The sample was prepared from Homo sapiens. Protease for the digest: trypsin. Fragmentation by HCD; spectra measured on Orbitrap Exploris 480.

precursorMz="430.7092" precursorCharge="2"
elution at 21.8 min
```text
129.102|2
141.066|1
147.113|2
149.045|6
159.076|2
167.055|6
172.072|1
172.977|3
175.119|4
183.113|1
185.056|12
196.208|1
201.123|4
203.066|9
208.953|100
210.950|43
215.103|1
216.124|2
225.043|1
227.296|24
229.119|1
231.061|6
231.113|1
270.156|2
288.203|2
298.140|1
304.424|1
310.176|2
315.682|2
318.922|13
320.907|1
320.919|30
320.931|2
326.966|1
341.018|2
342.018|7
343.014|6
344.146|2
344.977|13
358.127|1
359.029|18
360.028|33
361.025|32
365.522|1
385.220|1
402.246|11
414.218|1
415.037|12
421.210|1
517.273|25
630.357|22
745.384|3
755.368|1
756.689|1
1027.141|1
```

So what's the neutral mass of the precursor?
A neutral mass of 859.404 Da follows from (m/z − 1.00728) × 2.

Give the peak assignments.
- 175.119: y1
- 288.203: y2
- 402.246: y3
- 517.273: y4
- 630.357: y5
- 315.682: y5^2
- 745.384: y6
- 231.061: b2
- 344.146: b3
- 385.220: y3-NH3
- 203.066: a2

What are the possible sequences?
DDLDNIR
Confidence: very high, 99%

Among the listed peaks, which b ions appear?
b2 and b3.

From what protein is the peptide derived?
Integrin beta-5 (ITGB5, P18084), residues 152 to 158.